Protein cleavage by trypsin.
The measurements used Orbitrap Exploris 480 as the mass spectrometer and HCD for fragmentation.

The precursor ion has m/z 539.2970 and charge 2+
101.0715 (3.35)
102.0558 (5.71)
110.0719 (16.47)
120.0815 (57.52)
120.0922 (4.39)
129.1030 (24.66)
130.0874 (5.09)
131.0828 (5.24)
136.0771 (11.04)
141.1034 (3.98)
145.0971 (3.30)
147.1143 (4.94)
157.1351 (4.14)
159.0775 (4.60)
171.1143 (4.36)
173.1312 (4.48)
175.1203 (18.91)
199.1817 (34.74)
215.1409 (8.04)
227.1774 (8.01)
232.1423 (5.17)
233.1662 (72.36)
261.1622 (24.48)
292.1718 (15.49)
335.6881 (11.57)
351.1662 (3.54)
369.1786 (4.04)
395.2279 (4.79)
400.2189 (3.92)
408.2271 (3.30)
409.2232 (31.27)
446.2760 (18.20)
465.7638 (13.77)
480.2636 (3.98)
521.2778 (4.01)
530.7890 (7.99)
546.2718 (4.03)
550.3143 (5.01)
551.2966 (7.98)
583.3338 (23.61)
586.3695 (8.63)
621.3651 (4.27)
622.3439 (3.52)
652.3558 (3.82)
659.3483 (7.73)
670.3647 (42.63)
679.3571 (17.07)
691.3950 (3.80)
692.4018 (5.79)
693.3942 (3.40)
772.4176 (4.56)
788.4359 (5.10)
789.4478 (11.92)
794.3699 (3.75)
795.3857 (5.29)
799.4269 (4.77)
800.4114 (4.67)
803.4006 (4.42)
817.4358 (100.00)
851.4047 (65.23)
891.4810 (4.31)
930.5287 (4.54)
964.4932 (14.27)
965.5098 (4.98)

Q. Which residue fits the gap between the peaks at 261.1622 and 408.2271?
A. They sit 147.0649 apart, and that matches phenylalanine (F) (residue mass 147.0684).

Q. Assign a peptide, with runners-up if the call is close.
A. FIFSHSALR
Est. probability: 99%
Could also be: -

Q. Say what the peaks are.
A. y7 at 817.44, a2 at 233.17, F immonium at 120.08, y6 at 670.36, y7^2+ at 409.22, b2 at 261.16, y5 at 583.33, y1 at 175.12, y4 at 446.28, H immonium at 110.07, y5^2+ at 292.17, y8^2+ at 465.76, y6^2+ at 335.69, precursor-17^2+ at 530.79, internal SA-28 at 131.08, y7-18 at 799.43, y7-17 at 800.41, internal SA at 159.08, y8 at 930.53, y7-18^2+ at 400.22, y6-18 at 652.36, b3 at 408.23

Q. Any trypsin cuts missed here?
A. No.

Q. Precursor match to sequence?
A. We calculate m/z 539.2956, so the error is +2.5 ppm.